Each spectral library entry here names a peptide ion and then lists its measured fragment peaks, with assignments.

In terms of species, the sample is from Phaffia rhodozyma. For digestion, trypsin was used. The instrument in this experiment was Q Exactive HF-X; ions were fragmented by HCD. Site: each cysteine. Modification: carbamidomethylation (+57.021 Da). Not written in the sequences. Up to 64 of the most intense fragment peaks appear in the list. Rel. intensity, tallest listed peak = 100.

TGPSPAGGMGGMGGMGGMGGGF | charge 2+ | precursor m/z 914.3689
115.0503 7 int. GG
120.0808 47 F immonium
157.0971 16 int. PS-CO
166.0861 96 y1
167.0814 12 int. PS-H2O
172.0715 19 int. GGG
177.1021 14
185.0919 16 int. PS
189.0691 14 int. GM
223.1075 100 y2
227.1136 10
246.0905 26 int. GGM
275.1169 7
280.1288 25 y3
284.1350 32
291.1448 13
303.1117 30 int. GGMG
315.1660 8 a4
319.1396 32 y4-H2O
325.1501 32 b4-H2O
337.1501 52 y4
341.1562 16
343.1609 23 b4
358.1538 11
360.1329 20
399.1438 9
415.1751 23
417.1545 11
468.1910 24 y5
472.1975 11
491.1735 12
493.2402 16 b6-H2O
511.2506 17 b6
525.2121 15 y6
529.7230 7
530.1840 13
548.1942 7
550.2617 12 b7-H2O
558.2336 17
564.2226 11
582.2335 31 y7
587.2054 13
607.2829 12 b8-H2O
652.2645 15
660.2601 9
680.7748 7
713.2720 8 y8
718.2462 12
738.3227 16 b9-H2O
756.3351 16 b9
795.3463 11 b10-H2O
809.3042 7
827.3161 14 y10
852.3674 9 b11-H2O
983.4072 14 b12-H2O
1001.4175 18 b12
1040.4302 9 b13-H2O
1097.4498 15 b14-H2O
1115.4608 31 b14
1228.4923 9 b15-H2O
1246.4990 13 b15
1342.5348 17 b17-H2O
1360.5449 22 b17
1485.5714 7 y18
Estimated probability: 0.99

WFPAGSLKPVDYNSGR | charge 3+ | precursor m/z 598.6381
110.0713 6
120.0808 11 F immonium
129.1022 44
130.0651 13
136.0756 5 Y immonium
141.1021 16
147.1127 8
159.0916 17 W immonium
169.0971 13
169.1333 6
170.0599 9
175.1187 5 y1
187.0865 6
187.1440 43
197.1282 5
215.1386 11
226.1182 12 int. PAG
232.1118 5
233.1282 14
234.1275 33
242.1861 6
244.1118 13
261.1229 5
261.1382 16
261.1555 6
289.1331 59
295.1401 9
306.1596 59 a2
311.1715 4
313.1500 22 int. PAGS
317.1283 10
334.1543 13 b2
380.2283 4
398.2391 13
408.2241 15
426.2342 12 int. PAGSL
432.1858 5
454.2178 11 y8 2+
483.2398 7
487.5876 24 y14 3+
492.2448 51
518.2610 6 y9 2+
521.3076 5
554.3297 13 int. PAGSLK
576.7502 8
581.2706 29
596.2783 23 y5
610.2488 5
646.8320 22 y12 2+
682.3508 19 y13 2+
685.4711 7
711.3043 16 y6
722.3691 5 y14-NH3 2+
723.3688 20
730.8771 60 y14 2+
804.4080 4 y15 2+
810.3687 6 y7
865.4772 4
886.4282 13
907.4260 100 y8
983.4825 31
1035.5186 15 y9
1148.5973 5 y10
1608.8541 4
Estimated probability: 0.99

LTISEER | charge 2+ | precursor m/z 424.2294
110.0716 8
117.0660 5
118.0687 14
120.0809 100
129.0660 7
129.1023 30
130.0863 23
133.0431 9
136.0757 7
142.1227 11
145.0607 19
147.1127 27
152.1071 6
157.0971 7
159.0763 10
169.1335 7
171.0763 7
173.1285 18
175.1082 11
175.1188 27 y1
185.0919 6
187.1440 41 a2
191.1177 31
197.1284 9 b2-H2O
201.1230 7
203.1025 10
215.1389 23 b2
216.0978 6
219.1128 10
221.9611 8
233.1648 13
239.9708 10
249.1228 6
250.1625 6
276.1339 12
278.0230 8
288.2024 6
304.1609 12 y2
315.2025 7
342.7149 6
360.2238 6
369.2242 28
372.2237 16
401.2859 8
414.7444 15
456.2563 6
474.2679 8
485.3071 11
497.2825 9
520.2356 42 y4
529.3451 6
530.3481 11
587.3620 18
630.3539 37
631.3956 18
633.3198 50 y5
644.3514 25
646.3323 7
701.3843 20
702.4340 11
734.3666 25 y6
741.4171 5
744.3474 7
757.4280 7
Estimated probability: 0.98